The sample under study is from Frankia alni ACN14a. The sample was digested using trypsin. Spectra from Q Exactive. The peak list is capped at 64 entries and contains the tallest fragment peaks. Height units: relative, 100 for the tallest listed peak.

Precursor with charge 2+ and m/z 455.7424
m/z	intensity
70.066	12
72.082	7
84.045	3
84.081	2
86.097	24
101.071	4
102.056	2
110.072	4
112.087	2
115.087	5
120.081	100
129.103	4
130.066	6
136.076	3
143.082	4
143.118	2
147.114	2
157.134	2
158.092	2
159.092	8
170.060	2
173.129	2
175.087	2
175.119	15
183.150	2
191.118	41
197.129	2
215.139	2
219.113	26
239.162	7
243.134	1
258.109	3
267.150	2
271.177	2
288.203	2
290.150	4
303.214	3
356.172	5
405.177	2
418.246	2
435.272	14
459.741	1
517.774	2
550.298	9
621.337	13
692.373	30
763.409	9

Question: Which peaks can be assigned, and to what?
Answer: 175.119 (y(1)), 288.203 (y(2)), 435.272 (y(3)), 550.298 (y(4)), 621.337 (y(5)), 692.373 (y(6)), 763.409 (y(7)), 219.113 (b(2)), 290.150 (b(3)), 158.092 (y(1)-NH3), 271.177 (y(2)-NH3), 418.246 (y(3)-NH3), 191.118 (a(2)), 115.087 (internal-AA-CO), 143.082 (internal-AA), 258.109 (internal-AAD), 405.177 (internal-AADF), 86.097 (L/I immonium), 112.087 (R-NH3 immonium), 120.081 (F immonium)

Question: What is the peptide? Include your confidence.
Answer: FAAADFLR
Probability: 99%
Alternative assignments: none in contention

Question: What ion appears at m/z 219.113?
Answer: At m/z 219.113 the ion is b(2), which denotes the first 2 residues (FA), charge 1+.

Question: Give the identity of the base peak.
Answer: The signal at m/z 120.081 corresponds to F immonium, namely the immonium ion of phenylalanine.